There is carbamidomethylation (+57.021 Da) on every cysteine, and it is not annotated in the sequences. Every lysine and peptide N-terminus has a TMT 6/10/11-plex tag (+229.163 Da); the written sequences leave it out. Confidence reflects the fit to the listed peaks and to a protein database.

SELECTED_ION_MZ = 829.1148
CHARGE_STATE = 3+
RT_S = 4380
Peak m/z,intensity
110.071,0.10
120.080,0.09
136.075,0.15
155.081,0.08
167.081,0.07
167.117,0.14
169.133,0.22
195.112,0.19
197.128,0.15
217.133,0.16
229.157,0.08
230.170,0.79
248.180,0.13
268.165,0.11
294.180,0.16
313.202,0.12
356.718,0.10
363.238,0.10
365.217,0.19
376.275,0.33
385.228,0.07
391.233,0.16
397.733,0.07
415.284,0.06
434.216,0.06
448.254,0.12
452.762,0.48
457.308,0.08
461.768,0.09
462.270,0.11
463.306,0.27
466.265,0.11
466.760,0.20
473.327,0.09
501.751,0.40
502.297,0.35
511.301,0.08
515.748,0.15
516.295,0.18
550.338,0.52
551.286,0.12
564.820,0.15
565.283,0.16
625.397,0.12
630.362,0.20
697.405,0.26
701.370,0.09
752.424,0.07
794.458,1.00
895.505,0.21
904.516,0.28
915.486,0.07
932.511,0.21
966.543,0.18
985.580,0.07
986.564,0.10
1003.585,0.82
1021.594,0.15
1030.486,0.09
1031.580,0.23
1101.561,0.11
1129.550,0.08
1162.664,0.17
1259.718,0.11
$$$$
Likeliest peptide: ARVS(+79.97)SGYVPPPVATPFSSK
Reliability: probable
Lower-ranked matches: none close
Modified residues: phosphorylation on S4
Precursor error: +1.7 ppm
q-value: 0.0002
Protein match: Zyxin (ZYX, Q15942)
Species: Homo sapiens
Neutral mass: 2484.323 Da
Order taken from the database: A1-R2, V3-G6, P11-V12
What each peak is: 376.275 (y1) | 463.306 (y2) | 550.338 (y3) | 697.405 (y4) | 794.458 (y5) | 397.733 (y5 2+) | 895.505 (y6) | 448.254 (y6 2+) | 966.543 (y7) | 1162.664 (y9) | 1259.718 (y10) | 630.362 (y10 2+) | 457.308 (b2) | 229.157 (b2 2+) | 434.216 (b6 2+) | 1030.486 (b7) | 515.748 (b7 2+) | 1129.550 (b8) | 565.283 (b8 2+) | 625.397 (b4-H3PO4) | 313.202 (b4-H3PO4 2+) | 356.718 (b5-H3PO4 2+) | 385.228 (b6-H3PO4 2+) | 932.511 (b7-H3PO4) | 466.760 (b7-H3PO4 2+) | 1031.580 (b8-H3PO4) | 516.295 (b8-H3PO4 2+) | 564.820 (b9-H3PO4 2+) | 1101.561 (a8) | 167.117 (int. PP-CO) | 169.133 (int. VP-CO) | 195.112 (int. PP) | 197.128 (int. VP) | 268.165 (int. PVA) | 294.180 (int. VPP) | 365.217 (int. PPVA) | 391.233 (int. VPPP) | 462.270 (int. PPPVA) | 466.265 (int. PPVAT) | 120.080 (imm F) | 136.075 (imm Y) | 230.170 (whole tag)

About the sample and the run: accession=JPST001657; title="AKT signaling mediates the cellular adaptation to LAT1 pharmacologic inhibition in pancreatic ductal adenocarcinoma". Sampled organism(s): Homo sapiens. Cell lysates digested, labelled with tandem mass tags, phosphopeptides enriched by immobilized metal affinity chromatography (stepwise elution fractions); LC-MS/MS on a Q Exactive with MS2-based TMT quantitation. The protease used was trypsin. Analysis was carried out on Q Exactive.